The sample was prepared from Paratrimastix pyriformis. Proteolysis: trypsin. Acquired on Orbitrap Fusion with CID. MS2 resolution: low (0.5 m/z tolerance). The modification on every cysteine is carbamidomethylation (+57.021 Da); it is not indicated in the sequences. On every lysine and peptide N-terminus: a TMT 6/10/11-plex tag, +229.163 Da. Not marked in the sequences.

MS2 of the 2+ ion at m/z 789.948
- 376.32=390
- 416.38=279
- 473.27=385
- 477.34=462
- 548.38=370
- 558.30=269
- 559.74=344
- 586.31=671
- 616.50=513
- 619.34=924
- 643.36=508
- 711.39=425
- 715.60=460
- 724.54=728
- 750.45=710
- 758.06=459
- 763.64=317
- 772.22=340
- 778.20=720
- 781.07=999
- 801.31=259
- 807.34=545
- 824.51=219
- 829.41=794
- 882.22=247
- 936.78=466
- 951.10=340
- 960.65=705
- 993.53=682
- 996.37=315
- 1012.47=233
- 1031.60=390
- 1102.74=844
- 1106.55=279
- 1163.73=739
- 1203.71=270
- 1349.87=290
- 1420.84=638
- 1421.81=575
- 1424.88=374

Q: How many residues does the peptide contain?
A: 10 amino acid residues.

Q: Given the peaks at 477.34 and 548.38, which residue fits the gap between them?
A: The peaks are 71.04 apart, matching alanine (A) with residue mass 71.04.

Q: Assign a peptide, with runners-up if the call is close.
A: WGLGWMAATK - 99%

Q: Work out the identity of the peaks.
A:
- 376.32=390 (y(1)+)
- 416.38=279 (b(1)+)
- 473.27=385 (b(2)+)
- 477.34=462 (y(2)+)
- 548.38=370 (y(3)+)
- 558.30=269 (a(3)+)
- 559.74=344 (n/a)
- 586.31=671 (b(3)+)
- 616.50=513 (n/a)
- 619.34=924 (y(4)+)
- 643.36=508 (b(4)+)
- 711.39=425 (n/a)
- 715.60=460 (n/a)
- 724.54=728 (n/a)
- 750.45=710 (y(5)+)
- 758.06=459 (n/a)
- 763.64=317 (n/a)
- 772.22=340 (n/a)
- 778.20=720 (n/a)
- 781.07=999 (precursor-H2O++)
- 801.31=259 (n/a)
- 807.34=545 (n/a)
- 824.51=219 (n/a)
- 829.41=794 (b(5)+)
- 882.22=247 (n/a)
- 936.78=466 (y(6)+)
- 951.10=340 (n/a)
- 960.65=705 (b(6)+)
- 993.53=682 (y(7)+)
- 996.37=315 (n/a)
- 1012.47=233 (n/a)
- 1031.60=390 (b(7)+)
- 1102.74=844 (b(8)+)
- 1106.55=279 (y(8)+)
- 1163.73=739 (y(9)+)
- 1203.71=270 (b(9)+)
- 1349.87=290 (n/a)
- 1420.84=638 (n/a)
- 1421.81=575 (n/a)
- 1424.88=374 (n/a)

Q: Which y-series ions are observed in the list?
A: y1, y2, y3, y4, y5, y6, y7, y8 and y9.

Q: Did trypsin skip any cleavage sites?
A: No.